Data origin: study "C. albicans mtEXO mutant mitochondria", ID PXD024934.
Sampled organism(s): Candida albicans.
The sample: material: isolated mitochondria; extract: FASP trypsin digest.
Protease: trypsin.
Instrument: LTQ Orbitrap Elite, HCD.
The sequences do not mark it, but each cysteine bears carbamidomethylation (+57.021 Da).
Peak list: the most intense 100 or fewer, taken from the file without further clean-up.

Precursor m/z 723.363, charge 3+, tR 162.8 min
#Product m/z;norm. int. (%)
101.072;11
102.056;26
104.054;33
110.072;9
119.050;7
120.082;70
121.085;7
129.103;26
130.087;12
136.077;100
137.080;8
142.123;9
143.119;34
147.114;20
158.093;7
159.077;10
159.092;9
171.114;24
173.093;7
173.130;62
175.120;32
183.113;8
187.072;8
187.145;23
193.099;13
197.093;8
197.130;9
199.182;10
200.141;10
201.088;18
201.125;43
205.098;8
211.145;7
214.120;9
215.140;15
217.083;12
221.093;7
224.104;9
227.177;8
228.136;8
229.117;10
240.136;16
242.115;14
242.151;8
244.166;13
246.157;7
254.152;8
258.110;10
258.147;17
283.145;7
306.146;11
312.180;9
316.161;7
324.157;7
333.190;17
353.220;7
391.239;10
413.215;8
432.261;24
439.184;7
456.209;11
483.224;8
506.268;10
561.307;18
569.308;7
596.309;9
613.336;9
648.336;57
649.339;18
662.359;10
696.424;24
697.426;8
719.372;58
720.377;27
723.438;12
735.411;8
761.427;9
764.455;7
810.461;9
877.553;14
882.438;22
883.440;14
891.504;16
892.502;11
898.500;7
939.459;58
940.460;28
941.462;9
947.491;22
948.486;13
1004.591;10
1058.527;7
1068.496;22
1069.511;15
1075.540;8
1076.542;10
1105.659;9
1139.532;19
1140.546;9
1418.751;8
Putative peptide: SLANNLLTAMAEGYASEVSAR 0.99
Modifications: none; Elemental formula: C91H150N26O33S; Calculated monoisotopic mass: 2167.0579 Da; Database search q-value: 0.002; Organism: Candida albicans; Neutral mass: 2167.067 Da; Specificity: one end was not made by the enzyme; Stretches of unproven order: S1-L2, A3-L6, L7-A9
Ion assignments:
* 102.06 = Imm-E
* 104.05 = Imm-M
* 136.08 = Imm-Y
* 137.08 = Imm-Y isotope
* 158.09 = y1-NH3
* 159.08 = int AS
* 173.09 = int TA
* 173.13 = a2
* 175.12 = y1
* 183.11 = b2-H2O
* 187.07 = int EG
* 187.15 = int LT-CO
* 193.10 = int GY-CO
* 197.13 = int LT-H2O
* 199.18 = int LL-CO
* 200.14 = int NL-CO
* 201.09 = int AE
* 201.13 = b2
* 215.14 = int LT
* 217.08 = int SE
* 221.09 = int GY
* 227.18 = int LL
* 228.14 = int NL
* 240.14 = int VSA-H2O
* 244.17 = a3
* 246.16 = y2
* 254.15 = b3-H2O
* 258.11 = int AEG
* 258.15 = int VSA
* 316.16 = y3-NH3
* 333.19 = y3
* 413.22 = int LANN
* 432.26 = y4
* 483.22 = b5-NH3
* 561.31 = y5
* 596.31 = b6-NH3
* 613.34 = b6
* 648.34 = y6
* 649.34 = y6 isotope
* 719.37 = y7
* 720.38 = y7 isotope
* 882.44 = y8
* 883.44 = y8 isotope
* 898.50 = b9
* 939.46 = y9
* 940.46 = y9 isotope
* 941.46 = y9 2nd isotope
* 1068.50 = y10
* 1139.53 = y11